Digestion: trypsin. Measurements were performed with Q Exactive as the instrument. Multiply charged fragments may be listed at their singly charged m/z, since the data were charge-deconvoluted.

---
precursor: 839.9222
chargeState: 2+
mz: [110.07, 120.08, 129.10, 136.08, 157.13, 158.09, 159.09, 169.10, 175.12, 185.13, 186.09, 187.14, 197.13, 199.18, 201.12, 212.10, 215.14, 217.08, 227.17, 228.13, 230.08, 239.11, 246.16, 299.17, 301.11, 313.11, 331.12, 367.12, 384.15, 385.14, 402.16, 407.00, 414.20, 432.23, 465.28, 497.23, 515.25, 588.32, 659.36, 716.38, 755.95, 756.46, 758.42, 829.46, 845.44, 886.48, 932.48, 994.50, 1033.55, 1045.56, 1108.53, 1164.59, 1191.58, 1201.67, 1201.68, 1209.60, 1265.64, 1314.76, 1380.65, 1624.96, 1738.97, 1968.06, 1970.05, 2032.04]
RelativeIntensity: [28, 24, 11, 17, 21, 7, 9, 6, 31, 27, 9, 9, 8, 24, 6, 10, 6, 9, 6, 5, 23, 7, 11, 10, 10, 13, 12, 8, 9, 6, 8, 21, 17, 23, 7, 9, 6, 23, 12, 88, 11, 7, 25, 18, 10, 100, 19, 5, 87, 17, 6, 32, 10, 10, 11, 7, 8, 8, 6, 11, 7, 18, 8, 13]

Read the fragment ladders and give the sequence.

At charge 2+, a precursor m/z of 839.9222 gives a neutral mass of 1677.830 Da.

y ions, from the C-terminus, starting at water plus a proton (19.018):
y1 175.12: +156.10 = R
y2 246.16: +71.04 = A
y3 432.23: +186.07 = W
y ion 588.32: +156.09 = perhaps R, or G + V (order unknown)
y ion 659.36: +71.04 = A
y ion 716.38: +57.02 = G
y ion 829.46: +113.08 = L/I
y ion 886.48: +57.02 = G
y ion 1033.55: +147.07 = F
y ion 1164.59: +131.04 = M
y ion 1265.64: +101.05 = T
y ion 1380.65: +115.01 = D
Step from the final y ion to the whole peptide (MH+): 298.19 = residues not identified by this step

From a start of one proton (1.007), the b ions read from the N-terminal end:
b2 185.13: +184.12 = perhaps A + L/I (order unknown)
b3 299.17: +114.04 = N
b4 414.20: +115.03 = D
b5 515.25: +101.05 = T

These steps get as far as <184.12>NDTMFGLGA<156.09>WAR, leaving the gaps open. Any L could be I.

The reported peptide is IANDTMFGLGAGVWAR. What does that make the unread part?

184.12 Da is IA, whose residues add up to 184.121.
156.09 Da is GV, whose residues add up to 156.090.
Whole peptide: calculated 1677.830 Da, measured 1677.830.

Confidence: secure
Fragment matches: 175.12 y1, 246.16 y2, 432.23 y3, 588.32 y5, 659.36 y6, 716.38 y7, 829.46 y8, 886.48 y9, 1033.55 y10, 1164.59 y11, 1265.64 y12, 1380.65 y13, 185.13 b2, 299.17 b3, 414.20 b4, 515.25 b5, 158.09 y1-NH3, 497.23 b5-H2O, 157.13 a2, 186.09 internal-AN, 217.08 internal-DT, 228.13 internal-GLG, 230.08 internal-ND, 301.11 internal-AND, 313.11 internal-NDT-H2O, 331.12 internal-NDT, 402.16 internal-ANDT, 120.08 immonium F, 159.09 immonium W